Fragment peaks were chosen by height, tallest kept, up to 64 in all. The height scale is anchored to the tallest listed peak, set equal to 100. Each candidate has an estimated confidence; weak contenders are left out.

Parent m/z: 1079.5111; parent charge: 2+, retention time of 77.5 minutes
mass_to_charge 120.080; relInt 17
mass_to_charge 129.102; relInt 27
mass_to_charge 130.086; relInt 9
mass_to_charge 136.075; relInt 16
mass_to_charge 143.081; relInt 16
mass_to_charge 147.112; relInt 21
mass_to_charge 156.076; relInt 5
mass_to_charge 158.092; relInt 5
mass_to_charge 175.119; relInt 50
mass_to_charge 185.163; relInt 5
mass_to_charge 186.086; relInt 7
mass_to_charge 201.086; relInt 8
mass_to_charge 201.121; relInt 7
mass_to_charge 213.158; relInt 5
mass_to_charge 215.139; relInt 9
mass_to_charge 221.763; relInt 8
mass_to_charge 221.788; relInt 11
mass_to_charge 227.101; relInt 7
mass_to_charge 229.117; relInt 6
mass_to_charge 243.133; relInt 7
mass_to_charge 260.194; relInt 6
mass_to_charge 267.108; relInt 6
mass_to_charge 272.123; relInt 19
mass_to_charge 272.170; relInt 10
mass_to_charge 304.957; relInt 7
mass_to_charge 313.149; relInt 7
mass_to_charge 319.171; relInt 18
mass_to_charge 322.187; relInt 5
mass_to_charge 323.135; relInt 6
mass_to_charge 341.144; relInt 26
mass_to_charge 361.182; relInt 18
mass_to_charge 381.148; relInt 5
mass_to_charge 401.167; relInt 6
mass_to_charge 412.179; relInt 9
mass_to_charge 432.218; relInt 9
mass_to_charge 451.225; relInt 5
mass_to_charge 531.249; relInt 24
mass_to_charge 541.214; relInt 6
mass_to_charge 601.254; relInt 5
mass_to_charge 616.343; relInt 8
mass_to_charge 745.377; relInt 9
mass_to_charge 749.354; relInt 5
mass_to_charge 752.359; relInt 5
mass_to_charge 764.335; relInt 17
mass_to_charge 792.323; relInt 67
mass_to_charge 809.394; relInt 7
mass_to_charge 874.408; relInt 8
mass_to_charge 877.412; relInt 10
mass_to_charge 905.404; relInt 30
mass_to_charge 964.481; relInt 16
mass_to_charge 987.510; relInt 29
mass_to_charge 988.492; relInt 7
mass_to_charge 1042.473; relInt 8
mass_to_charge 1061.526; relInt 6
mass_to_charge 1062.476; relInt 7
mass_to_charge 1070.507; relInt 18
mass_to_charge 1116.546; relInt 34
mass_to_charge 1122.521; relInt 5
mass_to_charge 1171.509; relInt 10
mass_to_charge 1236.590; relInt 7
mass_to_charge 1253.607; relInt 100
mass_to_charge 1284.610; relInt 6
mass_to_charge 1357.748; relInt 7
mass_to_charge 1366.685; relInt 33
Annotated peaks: 175.12: y_1 +R, 361.18: y_3 +GE, 432.22: y_4 +A, 616.34: y_6 +AL, 745.38: y_7 +E, 987.51: y_9 +LE, 1116.55: y_10 +E, 1253.61: y_11 +H, 1366.69: y_12 +I, 809.39: y_14²⁺ +NH, 988.49: y_18²⁺, 341.14: b_4, 412.18: b_5 +A, 792.32: b_8 +ENH, 905.40: b_9 +I, 1042.47: b_10 +H, 1171.51: b_11 +E, 1284.61: b_12 +L, 158.09: y_1-NH3, 1236.59: y_11-NH3, 323.14: b_4-H2O, 313.15: a_4, 877.41: a_9, 1070.51: prec-H2O²⁺, 143.08: internal-AA, 201.09: internal-AE, 215.14: internal-EL-CO, 243.13: internal-EL, 267.11: internal-HE, 272.12: internal-AAE, 381.15: internal-ENH
Best match: (pyro)-QASAAENHIHELEEALAGER (prob. 0.90)
Modified residues: cyclisation to pyroglutamate on the N-terminus | Elemental formula: C90H140N28O34 | Calculated monoisotopic mass: 2157.0087 Da | Error: -0.5 ppm | Intensity explained: 65% | Bonds covered: 14 of 19 | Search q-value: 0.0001 | Source protein: Lamin-B2 (Lmnb2, P21619) | Taxon: Mus musculus

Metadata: The biological material was derived from Mus musculus. Recorded for this sample: material: male germ cells; fraction: fraction 1. Proteolytic enzyme: trypsin. MS/MS on Q Exactive HF, fragmentation by HCD.